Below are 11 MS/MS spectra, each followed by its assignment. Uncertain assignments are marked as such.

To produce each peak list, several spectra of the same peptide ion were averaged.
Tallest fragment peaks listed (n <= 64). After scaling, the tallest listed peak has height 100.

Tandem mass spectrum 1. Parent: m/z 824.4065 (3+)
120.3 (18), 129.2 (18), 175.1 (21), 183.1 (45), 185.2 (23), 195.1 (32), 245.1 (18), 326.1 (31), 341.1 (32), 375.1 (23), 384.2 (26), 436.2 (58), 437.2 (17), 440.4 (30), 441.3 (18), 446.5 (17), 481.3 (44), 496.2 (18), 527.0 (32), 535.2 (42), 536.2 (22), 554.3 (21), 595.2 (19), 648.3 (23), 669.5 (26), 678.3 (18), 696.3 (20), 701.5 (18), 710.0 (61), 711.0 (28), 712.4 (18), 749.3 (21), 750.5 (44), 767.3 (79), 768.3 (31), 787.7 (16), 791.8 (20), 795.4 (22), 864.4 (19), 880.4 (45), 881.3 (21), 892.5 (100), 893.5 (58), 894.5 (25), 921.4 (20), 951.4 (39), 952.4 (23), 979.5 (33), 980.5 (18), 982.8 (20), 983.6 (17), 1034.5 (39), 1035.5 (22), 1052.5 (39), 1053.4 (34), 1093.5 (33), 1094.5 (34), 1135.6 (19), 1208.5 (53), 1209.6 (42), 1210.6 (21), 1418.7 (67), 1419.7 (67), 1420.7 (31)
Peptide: GHN[Deamidated]GEVTAIATPIDN[Deamidated]SPFIVSSSR
Probability correct: 0.99
Competing matches: none found
Elemental formula: C106H167N29O39
Theoretical neutral mass: 2470.1976 Da
Stretches of unproven order: G1-H2, N3-E5, P12-I13
Peak labels:
- 175.1: y1
- 195.1: b2
- 245.1: y2-NH3
- 384.2: b8++
- 436.2: y4
- 437.2: y4 iso1
- 496.2: b5
- 527.0: b11++
- 535.2: y5
- 595.2: b6
- 648.3: y6
- 678.3: b7-H2O
- 696.3: b7
- 701.5: y13-H2O++
- 749.3: b8-H2O
- 767.3: b8
- 768.3: b8 iso1
- 795.4: y7
- 880.4: b9
- 881.3: b9 iso1
- 892.5: y8
- 893.5: y8 iso1
- 951.4: b10
- 952.4: b10 iso1
- 979.5: y9
- 980.5: y9 iso1
- 1034.5: b11-H2O
- 1052.5: b11
- 1094.5: y10
- 1209.6: y11
- 1210.6: y11 iso1
- 1419.7: y13
- 1420.7: y13 iso1

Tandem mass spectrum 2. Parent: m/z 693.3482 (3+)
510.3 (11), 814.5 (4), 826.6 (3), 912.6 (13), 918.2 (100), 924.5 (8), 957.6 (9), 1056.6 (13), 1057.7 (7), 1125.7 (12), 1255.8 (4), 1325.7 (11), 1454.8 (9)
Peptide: HGWEAEAAAVVDDVRLDPK
Probability correct: 0.60
Competing matches: none found
Peak labels:
- 510.3: b4
- 918.2: b17++
- 957.6: y8
- 1056.6: y9
- 1057.7: y9 iso1

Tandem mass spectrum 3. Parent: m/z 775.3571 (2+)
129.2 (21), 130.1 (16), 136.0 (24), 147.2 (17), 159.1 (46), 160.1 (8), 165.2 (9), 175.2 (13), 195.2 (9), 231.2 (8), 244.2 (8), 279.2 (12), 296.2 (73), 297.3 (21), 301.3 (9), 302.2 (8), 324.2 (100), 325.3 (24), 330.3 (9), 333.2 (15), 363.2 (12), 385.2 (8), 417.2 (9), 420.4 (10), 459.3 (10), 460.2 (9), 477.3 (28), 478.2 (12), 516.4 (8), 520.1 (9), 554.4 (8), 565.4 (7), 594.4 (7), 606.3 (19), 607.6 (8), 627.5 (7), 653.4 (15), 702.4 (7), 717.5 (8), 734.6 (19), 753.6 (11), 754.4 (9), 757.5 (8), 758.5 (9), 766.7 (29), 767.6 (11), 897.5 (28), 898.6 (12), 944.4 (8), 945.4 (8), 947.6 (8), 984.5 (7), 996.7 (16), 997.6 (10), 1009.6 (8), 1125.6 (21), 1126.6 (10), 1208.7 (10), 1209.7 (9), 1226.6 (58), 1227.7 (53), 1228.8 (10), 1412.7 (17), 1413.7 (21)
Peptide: HWTEVYQEGSWK
Probability correct: 0.99
Competing matches: none found
Elemental formula: C72H96N18O21
Theoretical neutral mass: 1548.6997 Da
Stretches of unproven order: Y6-Q7
Peak labels:
- 129.2: y1-H2O
- 147.2: y1
- 159.1: immonium W
- 296.2: a2
- 324.2: b2
- 333.2: y2
- 420.4: y3
- 459.3: y4-H2O
- 477.3: y4
- 478.2: y4 iso1
- 554.4: b4 or y9-H2O++
- 606.3: y5
- 653.4: b5
- 702.4: b11++
- 766.7: precursor-H2O++
- 897.5: y7
- 898.6: y7 iso1
- 944.4: b7
- 996.7: y8
- 997.6: y8 iso1
- 1125.6: y9
- 1126.6: y9 iso1
- 1208.7: y10-H2O
- 1209.7: y10-H2O iso1
- 1226.6: y10
- 1227.7: y10 iso1
- 1412.7: y11

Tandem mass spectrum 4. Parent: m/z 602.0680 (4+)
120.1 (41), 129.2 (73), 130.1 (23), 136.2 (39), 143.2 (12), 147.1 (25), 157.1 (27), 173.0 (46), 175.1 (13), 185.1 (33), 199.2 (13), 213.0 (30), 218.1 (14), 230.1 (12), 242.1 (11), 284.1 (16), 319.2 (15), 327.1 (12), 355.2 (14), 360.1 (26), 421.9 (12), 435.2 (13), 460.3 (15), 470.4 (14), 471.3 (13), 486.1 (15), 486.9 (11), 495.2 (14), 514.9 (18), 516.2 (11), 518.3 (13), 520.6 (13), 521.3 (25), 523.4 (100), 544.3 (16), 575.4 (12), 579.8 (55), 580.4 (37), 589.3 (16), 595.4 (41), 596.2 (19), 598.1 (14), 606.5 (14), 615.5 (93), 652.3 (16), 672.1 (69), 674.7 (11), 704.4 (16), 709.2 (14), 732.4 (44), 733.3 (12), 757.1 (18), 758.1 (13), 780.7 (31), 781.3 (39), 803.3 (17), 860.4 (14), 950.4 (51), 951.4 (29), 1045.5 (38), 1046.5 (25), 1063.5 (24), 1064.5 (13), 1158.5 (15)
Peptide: IKPDFYEGLLALGQQHFETAK
Probability correct: 0.99
Competing matches: none found
Elemental formula: C112H169N27O32
Theoretical neutral mass: 2404.2427 Da
Stretches of unproven order: I1-K2, P3-E7, G13-Q14, F17-E18
Peak labels:
- 120.1: immonium F
- 129.2: y1-H2O
- 136.2: immonium Y
- 147.1: y1
- 218.1: y2
- 242.1: b2
- 319.2: y3
- 523.4: y9++
- 579.8: y10++
- 589.3: b10++
- 595.4: y5
- 596.2: y5 iso1
- 615.5: y11++
- 672.1: y12++
- 732.4: y6
- 733.3: y6 iso1
- 757.1: y14++
- 860.4: y7
- 950.4: b8
- 951.4: b8 iso1
- 1045.5: y9
- 1063.5: b9
- 1064.5: b9 iso1
- 1158.5: y10

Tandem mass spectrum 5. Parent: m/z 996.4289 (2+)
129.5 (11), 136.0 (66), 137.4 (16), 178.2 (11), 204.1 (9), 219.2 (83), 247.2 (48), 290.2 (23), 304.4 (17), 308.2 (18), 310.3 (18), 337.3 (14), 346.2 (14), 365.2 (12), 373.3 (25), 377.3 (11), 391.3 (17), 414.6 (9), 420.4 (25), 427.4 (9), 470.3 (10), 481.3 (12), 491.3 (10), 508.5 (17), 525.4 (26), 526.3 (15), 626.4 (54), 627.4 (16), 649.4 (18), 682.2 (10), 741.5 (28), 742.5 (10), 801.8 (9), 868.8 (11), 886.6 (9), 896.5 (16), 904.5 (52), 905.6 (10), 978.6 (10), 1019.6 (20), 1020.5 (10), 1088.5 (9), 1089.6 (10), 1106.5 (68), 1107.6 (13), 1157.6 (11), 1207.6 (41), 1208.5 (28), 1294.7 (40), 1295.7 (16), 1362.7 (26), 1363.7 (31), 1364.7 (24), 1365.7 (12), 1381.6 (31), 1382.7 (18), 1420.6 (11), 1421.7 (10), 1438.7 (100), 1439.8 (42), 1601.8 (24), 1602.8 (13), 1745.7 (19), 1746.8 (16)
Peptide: FVGSYGSSTSDYDTSQYK
Probability correct: 0.99
Competing matches: none found
Elemental formula: C87H122N20O34
Theoretical neutral mass: 1990.8432 Da
Stretches of unproven order: F1-V2, S15-Q16, Y17-K18
Peak labels:
- 219.2: a2
- 247.2: b2
- 304.4: b3
- 310.3: y2
- 373.3: b4-H2O
- 391.3: b4
- 420.4: y3-H2O
- 525.4: y4
- 626.4: y5
- 627.4: y5 iso1
- 741.5: y6
- 742.5: y6 iso1
- 904.5: y7
- 905.6: y7 iso1
- 1019.6: y8
- 1020.5: y8 iso1
- 1088.5: b11
- 1106.5: y9
- 1107.6: y9 iso1
- 1207.6: y10
- 1208.5: y10 iso1
- 1294.7: y11
- 1295.7: y11 iso1
- 1363.7: y12-H2O
- 1381.6: y12
- 1382.7: y12 iso1
- 1420.6: y13-H2O
- 1438.7: y13
- 1439.8: y13 iso1
- 1601.8: y14
- 1602.8: y14 iso1
- 1745.7: y16
- 1746.8: y16 iso1

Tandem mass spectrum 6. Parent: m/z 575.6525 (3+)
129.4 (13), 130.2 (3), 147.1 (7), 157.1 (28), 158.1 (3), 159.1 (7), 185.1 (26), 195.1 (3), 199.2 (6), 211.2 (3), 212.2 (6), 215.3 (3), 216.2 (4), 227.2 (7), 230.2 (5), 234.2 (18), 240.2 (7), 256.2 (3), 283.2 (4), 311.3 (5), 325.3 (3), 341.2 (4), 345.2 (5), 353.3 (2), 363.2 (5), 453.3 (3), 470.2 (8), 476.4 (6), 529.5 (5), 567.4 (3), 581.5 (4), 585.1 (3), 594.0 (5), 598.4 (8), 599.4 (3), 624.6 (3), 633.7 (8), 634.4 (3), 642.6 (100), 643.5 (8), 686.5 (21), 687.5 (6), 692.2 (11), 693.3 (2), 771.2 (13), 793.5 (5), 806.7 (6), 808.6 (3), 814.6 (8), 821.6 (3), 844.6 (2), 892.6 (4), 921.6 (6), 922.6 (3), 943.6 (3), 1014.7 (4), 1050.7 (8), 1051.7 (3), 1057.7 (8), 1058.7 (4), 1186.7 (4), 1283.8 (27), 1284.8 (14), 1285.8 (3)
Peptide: LAASVPENEKPIIESK
Probability correct: 0.99
Competing matches: none found
Elemental formula: C76H129N19O26
Theoretical neutral mass: 1723.9356 Da
Stretches of unproven order: P11-I12
Peak labels:
- 147.1: y1
- 157.1: a2
- 185.1: b2
- 216.2: y2-H2O
- 234.2: y2
- 256.2: b3
- 325.3: b4-H2O
- 345.2: y3-H2O
- 363.2: y3
- 476.4: y4
- 529.5: y9++
- 594.0: y10++
- 633.7: y11-H2O++
- 642.6: y11++
- 686.5: y6
- 687.5: y6 iso1
- 692.2: y12++
- 771.2: y14++
- 806.7: y15++
- 814.6: y7
- 943.6: y8
- 1057.7: y9
- 1058.7: y9 iso1
- 1186.7: y10
- 1283.8: y11
- 1284.8: y11 iso1

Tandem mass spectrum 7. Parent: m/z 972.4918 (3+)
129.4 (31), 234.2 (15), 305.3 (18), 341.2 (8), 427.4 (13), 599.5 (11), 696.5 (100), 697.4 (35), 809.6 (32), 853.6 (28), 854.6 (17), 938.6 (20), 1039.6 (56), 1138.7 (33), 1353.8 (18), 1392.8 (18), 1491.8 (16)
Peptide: GLRGDAGIIEC[Carbamidomethyl]SYVASQVTELPFFASK
Probability correct: 0.90
Competing matches: none found
Elemental formula: C130H203N33O41S
Theoretical neutral mass: 2914.4535 Da
Stretches of unproven order: G1-I9, E10-Y13, S16-Q17, S26-K27
Peak labels:
- 234.2: y2
- 305.3: y3
- 427.4: b9++
- 599.5: y5
- 696.5: y6
- 697.4: y6 iso1
- 809.6: y7
- 853.6: b9
- 854.6: b9 iso1
- 938.6: y8
- 1039.6: y9
- 1138.7: y10
- 1353.8: y12
- 1392.8: b13
- 1491.8: b14

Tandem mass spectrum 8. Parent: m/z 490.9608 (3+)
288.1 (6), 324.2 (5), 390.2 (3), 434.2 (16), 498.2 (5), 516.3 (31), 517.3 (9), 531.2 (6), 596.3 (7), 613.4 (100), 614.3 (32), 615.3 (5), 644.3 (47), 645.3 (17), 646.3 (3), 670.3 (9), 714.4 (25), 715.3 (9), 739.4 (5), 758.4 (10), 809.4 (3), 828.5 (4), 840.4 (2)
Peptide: KGFTPLITPEIVR
Probability correct: 0.99
Competing matches: none found
Elemental formula: C69H115N17O18
Theoretical neutral mass: 1469.8606 Da
Stretches of unproven order: K1-T4, E10-R13
Peak labels:
- 434.2: b4
- 498.2: y4-H2O
- 516.3: y4
- 517.3: y4 iso1
- 531.2: b5
- 596.3: y5-NH3
- 613.4: y5
- 614.3: y5 iso1
- 644.3: b6
- 645.3: b6 iso1
- 714.4: y6
- 715.3: y6 iso1
- 739.4: b7-H2O
- 809.4: y7-H2O
- 840.4: b8-H2O

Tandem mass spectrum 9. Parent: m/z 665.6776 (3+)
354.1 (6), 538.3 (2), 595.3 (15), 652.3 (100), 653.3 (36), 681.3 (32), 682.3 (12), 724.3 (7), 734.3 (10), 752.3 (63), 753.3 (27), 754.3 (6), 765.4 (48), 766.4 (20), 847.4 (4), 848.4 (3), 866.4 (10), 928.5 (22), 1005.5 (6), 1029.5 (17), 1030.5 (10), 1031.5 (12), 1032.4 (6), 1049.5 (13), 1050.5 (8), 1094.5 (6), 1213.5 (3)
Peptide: HTDVLDAITTYLGIGSYR
Probability correct: 0.90
Competing matches: none found
Elemental formula: C89H139N23O29
Theoretical neutral mass: 1994.0109 Da
Protein's organism: Zea mays
Stretches of unproven order: H1-D3, V4-D6, I8-T9, I14-R18
Peak labels:
- 354.1: b3
- 538.3: a5
- 595.3: y5
- 652.3: y6
- 653.3: y6 iso1
- 681.3: b6
- 682.3: b6 iso1
- 724.3: a7
- 734.3: b7-H2O
- 752.3: b7
- 753.3: b7 iso1
- 765.4: y7
- 766.4: y7 iso1
- 847.4: b8-H2O
- 848.4: b8-H2O iso1
- 928.5: y8
- 1029.5: y9
- 1030.5: y9 iso1
- 1049.5: b10-H2O
- 1050.5: b10-H2O iso1

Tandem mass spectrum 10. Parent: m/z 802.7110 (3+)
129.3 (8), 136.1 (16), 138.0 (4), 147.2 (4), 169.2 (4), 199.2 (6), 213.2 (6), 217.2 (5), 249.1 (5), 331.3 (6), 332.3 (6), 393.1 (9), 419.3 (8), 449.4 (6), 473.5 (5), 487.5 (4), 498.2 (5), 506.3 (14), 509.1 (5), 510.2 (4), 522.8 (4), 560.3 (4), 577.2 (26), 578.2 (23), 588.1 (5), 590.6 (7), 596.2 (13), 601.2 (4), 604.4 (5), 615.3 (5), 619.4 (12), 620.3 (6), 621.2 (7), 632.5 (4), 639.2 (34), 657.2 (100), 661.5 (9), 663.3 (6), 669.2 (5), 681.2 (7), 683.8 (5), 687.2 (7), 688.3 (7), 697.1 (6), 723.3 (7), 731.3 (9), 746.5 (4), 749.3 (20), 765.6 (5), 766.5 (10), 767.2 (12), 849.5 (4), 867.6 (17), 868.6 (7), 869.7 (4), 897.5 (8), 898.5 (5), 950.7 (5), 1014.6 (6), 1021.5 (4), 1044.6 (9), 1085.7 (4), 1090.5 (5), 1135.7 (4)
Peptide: FPVQNHSYAYNAM[Oxidation]TFLSSGQK
Probability correct: 0.99
Competing matches: none found
Elemental formula: C108H156N28O33S
Theoretical neutral mass: 2405.1110 Da
Stretches of unproven order: F1-A9, G19-Q20
Peak labels:
- 136.1: immonium Y
- 147.2: y1
- 217.2: a2
- 332.3: y3
- 419.3: y4
- 506.3: y5
- 522.8: b9++
- 604.4: b10++
- 619.4: y6
- 620.3: y6 iso1
- 661.5: b11++
- 697.1: b12++
- 766.5: y7
- 849.5: y8-H2O
- 867.6: y8
- 868.6: y8 iso1
- 1014.6: y9
- 1044.6: b9
- 1085.7: y10

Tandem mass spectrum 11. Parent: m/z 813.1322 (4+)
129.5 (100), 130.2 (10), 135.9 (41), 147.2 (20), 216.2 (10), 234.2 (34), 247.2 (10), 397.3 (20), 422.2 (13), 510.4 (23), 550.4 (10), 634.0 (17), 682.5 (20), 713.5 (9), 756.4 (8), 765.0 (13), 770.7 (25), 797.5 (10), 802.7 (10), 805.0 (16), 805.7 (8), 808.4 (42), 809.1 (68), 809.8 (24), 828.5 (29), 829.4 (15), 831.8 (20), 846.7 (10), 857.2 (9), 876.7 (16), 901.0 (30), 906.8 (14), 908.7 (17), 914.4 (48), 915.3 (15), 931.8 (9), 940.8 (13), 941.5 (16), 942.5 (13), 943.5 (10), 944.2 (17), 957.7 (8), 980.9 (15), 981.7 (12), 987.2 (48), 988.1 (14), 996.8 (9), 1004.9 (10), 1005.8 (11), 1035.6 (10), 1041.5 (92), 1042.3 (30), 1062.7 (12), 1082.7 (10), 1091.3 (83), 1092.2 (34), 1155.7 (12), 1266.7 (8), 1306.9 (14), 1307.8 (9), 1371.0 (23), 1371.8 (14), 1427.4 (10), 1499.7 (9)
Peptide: KYEEYDLKGDEQEQIDRLAEDGDIYSK
Probability correct: 0.99
Competing matches: none found
Elemental formula: C140H213N35O54
Theoretical neutral mass: 3248.4997 Da
Stretches of unproven order: D10-E11, E13-D16, R17-E20, G22-D23
Peak labels:
- 130.2: y1-NH3
- 147.2: y1
- 216.2: y2-H2O
- 234.2: y2
- 397.3: y3
- 510.4: y4
- 550.4: b4
- 634.0: y11++
- 682.5: y6
- 713.5: b5
- 770.7: y20+++
- 797.5: y7
- 805.7: b13-H2O++
- 809.1: precursor-H2O++++
- 828.5: b6
- 829.4: b6 iso1
- 846.7: y22+++
- 857.2: b21+++
- 876.7: y15++
- 901.0: y23+++
- 914.4: b23+++
- 940.8: y16++
- 941.5: b7
- 944.2: y24+++
- 987.2: y25+++
- 1041.5: y26+++
- 1062.7: y18++
- 1091.3: y19++
- 1266.7: y11
- 1371.0: b23++
- 1427.4: b24++
- 1499.7: b25-H2O++

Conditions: Sample species: Zea mays. For these spectra the fragmentation method was HCD. Fragment m/z values are accurate only to about 0.5.